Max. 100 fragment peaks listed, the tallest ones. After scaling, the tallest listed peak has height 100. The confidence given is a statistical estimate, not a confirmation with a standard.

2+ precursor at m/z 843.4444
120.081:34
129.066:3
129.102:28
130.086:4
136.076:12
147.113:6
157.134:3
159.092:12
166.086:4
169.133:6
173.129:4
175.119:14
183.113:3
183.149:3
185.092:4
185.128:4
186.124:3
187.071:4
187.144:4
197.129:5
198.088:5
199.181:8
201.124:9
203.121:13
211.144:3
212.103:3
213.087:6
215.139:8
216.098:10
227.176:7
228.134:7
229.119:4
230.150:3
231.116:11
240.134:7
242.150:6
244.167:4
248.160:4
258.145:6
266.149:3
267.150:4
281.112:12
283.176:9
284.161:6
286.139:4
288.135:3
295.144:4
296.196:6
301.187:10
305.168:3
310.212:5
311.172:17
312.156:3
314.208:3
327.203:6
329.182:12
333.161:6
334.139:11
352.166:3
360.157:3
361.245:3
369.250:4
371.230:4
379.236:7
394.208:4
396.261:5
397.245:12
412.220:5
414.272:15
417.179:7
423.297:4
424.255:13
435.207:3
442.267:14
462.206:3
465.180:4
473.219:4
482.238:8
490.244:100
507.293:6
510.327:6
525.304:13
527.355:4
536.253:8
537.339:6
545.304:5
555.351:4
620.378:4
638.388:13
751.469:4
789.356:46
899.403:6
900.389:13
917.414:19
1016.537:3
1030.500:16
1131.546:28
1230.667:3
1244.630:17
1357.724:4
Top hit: AGSLLLTIQPSDPMSR
Conf.: very high
PTMs: none
Explained intensity: 56%
Backbone bonds with an ion: 10 of 15
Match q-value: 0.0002
From protein: Cadherin-16 (Cdh16, O88338)
Neutral mass: 1684.874 Da
Residues the ladder does not order: A1-G2, P10-D12, P13-S15
Peak annotations:
* 129.066 = b2
* 173.129 = int(SL-CO)
* 175.119 = y1
* 183.113 = int(SL-H2O)
* 185.092 = int(PS)
* 187.144 = int(LT-CO)
* 197.129 = int(LT-H2O)
* 198.088 = b3-H2O
* 199.181 = int(LL-CO)
* 201.124 = int(SL)
* 213.087 = int(DP)
* 215.139 = int(LT)
* 216.098 = b3
* 227.176 = int(LL)
* 240.134 = int(GSL-H2O)
* 242.150 = int(IQ)
* 258.145 = int(GSL)
* 296.196 = int(SLL-H2O)
* 301.187 = a4
* 311.172 = b4-H2O
* 314.208 = int(SLL)
* 329.182 = b4
* 371.230 = int(GSLL)
* 414.272 = a5
* 424.255 = b5-H2O
* 442.267 = b5
* 473.219 = y4-NH3
* 490.244 = y4
* 527.355 = a6
* 537.339 = b6-H2O
* 555.351 = b6
* 638.388 = b7-H2O
* 751.469 = b8-H2O
* 789.356 = y7
* 899.403 = y8-H2O
* 900.389 = y8-NH3
* 917.414 = y8
* 1030.500 = y9
* 1131.546 = y10
* 1244.630 = y11
* 1357.724 = y12

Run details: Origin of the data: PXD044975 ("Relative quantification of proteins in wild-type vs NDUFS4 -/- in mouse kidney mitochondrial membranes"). Biological source: Mus musculus. Recorded for this sample: material: kidney mitochondrial membranes; genotype: wild type; health: healthy; time: age 4-5 weeks. The digest was prepared with trypsin. Acquisition details: instrument Q Exactive HF, fragmentation HCD.